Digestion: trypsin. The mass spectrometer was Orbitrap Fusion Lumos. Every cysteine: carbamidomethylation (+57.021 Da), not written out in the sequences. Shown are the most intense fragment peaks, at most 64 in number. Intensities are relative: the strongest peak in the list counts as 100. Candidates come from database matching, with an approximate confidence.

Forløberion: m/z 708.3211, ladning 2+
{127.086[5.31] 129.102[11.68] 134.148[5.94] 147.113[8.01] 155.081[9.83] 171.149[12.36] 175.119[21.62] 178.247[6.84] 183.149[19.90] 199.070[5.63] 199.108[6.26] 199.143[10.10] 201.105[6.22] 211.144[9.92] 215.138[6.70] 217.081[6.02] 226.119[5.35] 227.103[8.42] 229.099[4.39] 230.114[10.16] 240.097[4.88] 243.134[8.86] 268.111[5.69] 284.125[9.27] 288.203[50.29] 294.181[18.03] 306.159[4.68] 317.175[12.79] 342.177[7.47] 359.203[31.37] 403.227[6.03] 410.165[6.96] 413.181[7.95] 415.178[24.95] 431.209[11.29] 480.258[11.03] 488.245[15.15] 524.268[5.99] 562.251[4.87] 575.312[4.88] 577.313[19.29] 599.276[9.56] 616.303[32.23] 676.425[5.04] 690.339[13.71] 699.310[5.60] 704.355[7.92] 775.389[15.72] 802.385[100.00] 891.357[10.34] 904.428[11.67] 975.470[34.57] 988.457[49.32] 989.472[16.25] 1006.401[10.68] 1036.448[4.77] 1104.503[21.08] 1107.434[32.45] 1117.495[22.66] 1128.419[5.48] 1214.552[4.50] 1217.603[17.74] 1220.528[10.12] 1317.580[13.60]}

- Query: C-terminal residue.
  The residue is arginine (R).

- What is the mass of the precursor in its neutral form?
  The m/z less the proton mass (1.00728), all multiplied by 2, is 1414.628 Da.

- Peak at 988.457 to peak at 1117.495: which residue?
  The peaks are 129.038 apart, matching glutamate (E) with residue mass 129.043.

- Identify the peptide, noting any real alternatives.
  GSGPEWWQEPSR
Certainty: 0.99

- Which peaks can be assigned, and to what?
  {"y1 +R": 175.119, "y3 +PS": 359.203, "y4 +E": 488.245, "y5 +Q": 616.303, "y6 +W": 802.385, "y7 +W": 988.457, "y8 +E": 1117.495, "y9 +P": 1214.552, "y3-NH3": 342.177, "y5-NH3": 599.276, "b5-H2O": 410.165, "p-H2O++": 699.310, "int GPE": 284.125, "int PEW": 413.181}
Probably co-isolated: VVLEAEAEAESLR (2+, m/z 708.37): b2 199.143, y2 288.203, y5 575.312, y6 704.355, y7 775.389, y8 904.428, y9 975.470, y11 1217.603